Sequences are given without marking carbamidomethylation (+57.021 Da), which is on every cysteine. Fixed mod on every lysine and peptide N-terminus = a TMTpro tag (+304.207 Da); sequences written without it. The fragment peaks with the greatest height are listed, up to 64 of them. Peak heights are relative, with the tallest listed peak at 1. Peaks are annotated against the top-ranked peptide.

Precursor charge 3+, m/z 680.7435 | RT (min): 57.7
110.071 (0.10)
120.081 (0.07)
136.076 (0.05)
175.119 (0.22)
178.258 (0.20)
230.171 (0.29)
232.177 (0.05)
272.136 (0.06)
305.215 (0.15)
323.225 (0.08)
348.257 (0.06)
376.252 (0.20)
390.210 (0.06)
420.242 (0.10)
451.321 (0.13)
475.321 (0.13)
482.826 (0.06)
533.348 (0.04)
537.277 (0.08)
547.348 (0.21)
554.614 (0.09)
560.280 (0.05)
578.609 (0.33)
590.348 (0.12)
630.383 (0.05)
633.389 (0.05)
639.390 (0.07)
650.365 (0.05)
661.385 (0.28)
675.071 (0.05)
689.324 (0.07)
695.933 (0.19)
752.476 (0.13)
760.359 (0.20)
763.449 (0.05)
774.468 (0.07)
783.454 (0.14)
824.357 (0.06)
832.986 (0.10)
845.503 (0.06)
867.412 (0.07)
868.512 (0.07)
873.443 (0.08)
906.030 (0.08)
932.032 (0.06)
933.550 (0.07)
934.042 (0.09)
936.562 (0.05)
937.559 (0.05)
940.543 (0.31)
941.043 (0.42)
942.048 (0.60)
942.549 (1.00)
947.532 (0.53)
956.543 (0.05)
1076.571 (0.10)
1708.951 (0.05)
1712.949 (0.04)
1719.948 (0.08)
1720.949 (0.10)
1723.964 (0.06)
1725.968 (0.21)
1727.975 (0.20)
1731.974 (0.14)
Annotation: Imm-F 120.081; y1 175.119; y2-NH3 272.136; intact tag 305.215; a1 348.257; b1 376.252; y3 390.210; b2 475.321; b4++ 482.826; y4 537.277; b5++ 547.348; b7-H2O++ 630.383; b7++ 639.390; y5 650.365; precursor-NH3+++ 675.071; b8++ 695.933; b9++ 752.476; y6 763.449; y11++ 783.454; y12++ 832.986; b12++ 933.550; y8 947.532; y9 1076.571
Assignment: AVGKEPSLIFTNR (99%)
Formula: C80[13C]14H156N20[15N]4O25
Bond coverage: 9 of 12
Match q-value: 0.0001
Measured neutral mass: 2039.209 Da
Order not fixed by the main ion series: G3-K4, P6-S7, T11-N12

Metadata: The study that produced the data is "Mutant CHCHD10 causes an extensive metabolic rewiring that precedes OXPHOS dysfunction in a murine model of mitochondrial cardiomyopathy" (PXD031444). The sample derives from Mus musculus. Sample conditions: material: heart. Proteins were subjected to digestion with trypsin. Data were collected with HCD fragmentation on Orbitrap Fusion Lumos.